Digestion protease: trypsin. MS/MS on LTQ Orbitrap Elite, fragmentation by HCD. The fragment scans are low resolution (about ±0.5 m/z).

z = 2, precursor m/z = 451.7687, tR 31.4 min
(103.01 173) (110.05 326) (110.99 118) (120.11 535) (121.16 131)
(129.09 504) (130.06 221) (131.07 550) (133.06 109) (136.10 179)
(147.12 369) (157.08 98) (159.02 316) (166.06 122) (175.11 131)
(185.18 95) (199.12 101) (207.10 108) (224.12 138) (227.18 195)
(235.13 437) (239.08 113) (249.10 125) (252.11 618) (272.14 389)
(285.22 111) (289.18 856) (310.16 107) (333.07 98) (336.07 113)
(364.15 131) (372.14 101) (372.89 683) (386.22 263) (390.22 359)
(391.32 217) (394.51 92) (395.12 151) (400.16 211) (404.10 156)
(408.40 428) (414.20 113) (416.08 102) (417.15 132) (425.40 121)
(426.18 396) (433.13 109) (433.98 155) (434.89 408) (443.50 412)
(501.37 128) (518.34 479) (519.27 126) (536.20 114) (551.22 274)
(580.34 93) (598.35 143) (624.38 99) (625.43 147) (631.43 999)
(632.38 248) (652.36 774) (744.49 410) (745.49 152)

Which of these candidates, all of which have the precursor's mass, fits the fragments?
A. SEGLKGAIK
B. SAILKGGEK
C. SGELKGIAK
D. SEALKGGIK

(B)

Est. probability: 0.99
Marked peaks: 129.09 y1-H2O, 131.07 a2, 147.12 y1, 159.02 b2, 272.14 b3, 333.07 y3, 372.89 y7++, 390.22 y4, 408.40 y8++, 518.34 y5, 519.27 y5 M+1, 631.43 y6, 632.38 y6 M+1, 744.49 y7, 745.49 y7 M+1